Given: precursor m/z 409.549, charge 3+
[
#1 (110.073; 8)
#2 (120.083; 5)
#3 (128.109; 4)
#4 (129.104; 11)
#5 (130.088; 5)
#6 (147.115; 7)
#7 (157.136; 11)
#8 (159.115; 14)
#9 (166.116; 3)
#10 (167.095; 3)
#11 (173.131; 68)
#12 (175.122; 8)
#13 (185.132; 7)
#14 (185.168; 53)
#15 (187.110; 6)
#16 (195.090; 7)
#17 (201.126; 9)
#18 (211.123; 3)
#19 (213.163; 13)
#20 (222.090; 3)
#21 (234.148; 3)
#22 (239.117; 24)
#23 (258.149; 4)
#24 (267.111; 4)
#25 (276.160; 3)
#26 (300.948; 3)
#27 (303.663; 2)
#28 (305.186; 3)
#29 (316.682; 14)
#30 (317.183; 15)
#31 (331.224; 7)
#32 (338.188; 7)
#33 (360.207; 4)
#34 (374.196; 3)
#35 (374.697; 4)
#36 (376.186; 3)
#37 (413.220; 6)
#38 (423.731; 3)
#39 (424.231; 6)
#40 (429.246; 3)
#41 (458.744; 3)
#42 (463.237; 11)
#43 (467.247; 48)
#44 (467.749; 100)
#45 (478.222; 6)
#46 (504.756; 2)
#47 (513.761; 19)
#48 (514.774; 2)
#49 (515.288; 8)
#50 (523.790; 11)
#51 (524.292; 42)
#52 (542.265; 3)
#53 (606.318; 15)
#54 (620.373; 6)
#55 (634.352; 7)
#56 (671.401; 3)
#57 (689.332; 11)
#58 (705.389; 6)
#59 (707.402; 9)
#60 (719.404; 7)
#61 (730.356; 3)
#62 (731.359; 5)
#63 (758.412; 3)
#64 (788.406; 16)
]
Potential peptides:
- SITHVFEHEK (0.99)
Chemical formula: C55H83N15O17
Calculated mass: 1225.6091 Da
Observed mass: 1225.625 Da
Fragment ions: 110.073 [imm H], 120.083 [imm F], 129.104 [y1-H2O], 130.088 [y1-NH3], 147.115 [y1], 173.131 [a2], 201.126 [b2], 258.149 [y2-H2O], 276.160 [y2], 338.188 [internal-THV], 413.220 [y3], 463.237 [y7 2+], 504.756 [y8-H2O 2+], 513.761 [y8 2+], 542.265 [y4], 689.332 [y5], 788.406 [y6]

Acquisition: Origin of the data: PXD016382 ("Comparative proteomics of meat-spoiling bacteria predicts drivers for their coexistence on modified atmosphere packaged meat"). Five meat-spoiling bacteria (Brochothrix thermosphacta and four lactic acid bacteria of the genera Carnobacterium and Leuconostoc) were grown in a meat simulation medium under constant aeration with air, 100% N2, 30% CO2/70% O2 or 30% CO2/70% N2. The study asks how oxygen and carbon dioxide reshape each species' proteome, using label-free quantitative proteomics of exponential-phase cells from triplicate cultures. Experimental condition: material: bacterial cells; medium: meat simulation medium; time: exponential growth phase. Protease for the digest: trypsin. Peptides were fragmented with HCD and the spectra were recorded on Q Exactive HF-X.